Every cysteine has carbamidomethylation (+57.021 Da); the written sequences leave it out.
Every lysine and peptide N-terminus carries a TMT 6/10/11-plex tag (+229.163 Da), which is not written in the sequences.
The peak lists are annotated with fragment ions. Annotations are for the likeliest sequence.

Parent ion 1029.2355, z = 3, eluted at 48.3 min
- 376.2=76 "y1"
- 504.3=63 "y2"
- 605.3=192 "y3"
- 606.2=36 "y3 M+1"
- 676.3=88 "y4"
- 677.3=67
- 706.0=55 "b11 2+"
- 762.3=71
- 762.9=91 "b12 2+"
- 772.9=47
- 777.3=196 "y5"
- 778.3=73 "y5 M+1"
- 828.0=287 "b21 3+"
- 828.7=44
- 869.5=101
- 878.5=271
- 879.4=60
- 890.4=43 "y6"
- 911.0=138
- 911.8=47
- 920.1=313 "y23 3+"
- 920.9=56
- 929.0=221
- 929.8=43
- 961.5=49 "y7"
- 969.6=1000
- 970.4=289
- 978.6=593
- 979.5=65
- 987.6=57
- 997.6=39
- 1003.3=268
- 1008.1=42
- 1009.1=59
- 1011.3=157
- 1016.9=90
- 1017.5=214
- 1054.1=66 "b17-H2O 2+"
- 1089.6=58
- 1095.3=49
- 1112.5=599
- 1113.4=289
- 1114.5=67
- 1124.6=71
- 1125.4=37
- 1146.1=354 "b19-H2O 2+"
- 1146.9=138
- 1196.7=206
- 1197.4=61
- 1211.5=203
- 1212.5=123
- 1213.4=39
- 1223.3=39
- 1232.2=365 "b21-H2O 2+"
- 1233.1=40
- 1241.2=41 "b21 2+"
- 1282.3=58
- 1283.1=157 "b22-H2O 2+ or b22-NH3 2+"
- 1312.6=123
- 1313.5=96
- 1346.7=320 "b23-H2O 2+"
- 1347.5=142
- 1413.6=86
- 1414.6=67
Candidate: VIHDNFGIVEGLM(ox)TTVH(ox)AITATQK
Conf.: high, 85%
Other possibilities: something else (very low, 15%)
Mods: oxidation on M13 and oxidation on H17
Chemical formula: C131[13C]8H227N33[15N]2O41S
Precursor mass error: +5.3 ppm
Intensity explained: 30%
Species: Homo sapiens
Residues the ladder does not order: I2-G11, M13-H17

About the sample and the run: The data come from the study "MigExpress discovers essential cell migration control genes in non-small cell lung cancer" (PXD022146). The sample under study is from Homo sapiens. Enzyme: trypsin. Fragmentation by CID; spectra measured on Orbitrap Fusion Lumos. Fragment tolerance: 0.5 m/z.